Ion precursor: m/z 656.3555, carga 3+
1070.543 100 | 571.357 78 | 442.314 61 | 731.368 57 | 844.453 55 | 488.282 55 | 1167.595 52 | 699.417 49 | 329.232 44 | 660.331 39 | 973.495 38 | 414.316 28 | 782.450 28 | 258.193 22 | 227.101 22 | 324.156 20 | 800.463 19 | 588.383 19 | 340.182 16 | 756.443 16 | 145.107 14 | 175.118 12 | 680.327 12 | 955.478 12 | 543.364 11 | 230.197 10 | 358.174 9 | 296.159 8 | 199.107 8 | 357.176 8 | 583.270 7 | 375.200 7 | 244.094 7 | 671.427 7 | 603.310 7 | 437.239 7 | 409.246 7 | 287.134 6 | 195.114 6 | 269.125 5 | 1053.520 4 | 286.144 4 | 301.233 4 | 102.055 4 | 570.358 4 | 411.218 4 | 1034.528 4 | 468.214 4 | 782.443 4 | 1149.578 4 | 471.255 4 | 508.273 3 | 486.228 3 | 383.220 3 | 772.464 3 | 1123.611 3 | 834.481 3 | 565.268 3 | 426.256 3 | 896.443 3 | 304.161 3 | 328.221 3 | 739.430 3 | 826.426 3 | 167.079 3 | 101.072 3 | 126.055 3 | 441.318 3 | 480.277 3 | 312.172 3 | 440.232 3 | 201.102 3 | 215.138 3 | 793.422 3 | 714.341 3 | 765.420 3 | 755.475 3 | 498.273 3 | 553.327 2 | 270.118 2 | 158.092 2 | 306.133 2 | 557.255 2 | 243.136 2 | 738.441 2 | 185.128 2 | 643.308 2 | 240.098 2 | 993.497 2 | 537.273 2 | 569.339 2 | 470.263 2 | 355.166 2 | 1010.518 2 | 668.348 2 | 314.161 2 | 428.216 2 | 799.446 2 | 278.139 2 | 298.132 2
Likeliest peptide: [iTRAQ4plex]-LALEQTPPELAGDIAER
Probability: 99%
Mods: an iTRAQ 4-plex tag on the N-terminus; Calculated mass: 1966.0493 Da; Mass error: -2.4 ppm; Explained intensity: 83%; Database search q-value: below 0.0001; Protein: Cell shape-determining protein MreB (mreB, A0A2W1KDQ0); Measured neutral mass: 1966.045 Da
Identified fragments:
- imm Q, 101.072
- imm E, 102.055
- tag ion, 145.107
- y1-NH3, 158.092
- y1, 175.118
- internal AL, 185.128
- internal PP, 195.114
- internal TP, 199.107
- internal LE-CO, 215.138
- internal PE, 227.101
- a1, 230.197
- internal LE, 243.136
- internal AGD, 244.094
- b1, 258.193
- y2-NH3, 287.134
- internal TPP, 296.159
- a2, 301.233
- y2, 304.161
- internal PPE, 324.156
- b2, 329.232
- internal LAGD, 357.176
- y3-NH3, 358.174
- y3, 375.200
- a3, 414.316
- internal PPEL, 437.239
- b3, 442.314
- y4-NH3, 471.255
- y4, 488.282
- internal PPELA, 508.273
- a4, 543.364
- b4, 571.357
- internal PELAGD, 583.270
- y5, 603.310
- y6-NH3, 643.308
- y6, 660.331
- b5, 699.417
- y7-NH3, 714.341
- y7, 731.368
- a6, 772.464
- b6-H2O, 782.450
- b6, 800.463
- y8, 844.453
- y9-H2O, 955.478
- y9, 973.495
- y10-NH3, 1053.520
- y10, 1070.543
- b9, 1123.611
- y11-H2O, 1149.578
- y11, 1167.595

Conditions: Species: Acidithiobacillus ferrooxidans ATCC 53993. The proteins had been digested by trypsin. The measurements were made on TripleTOF 5600.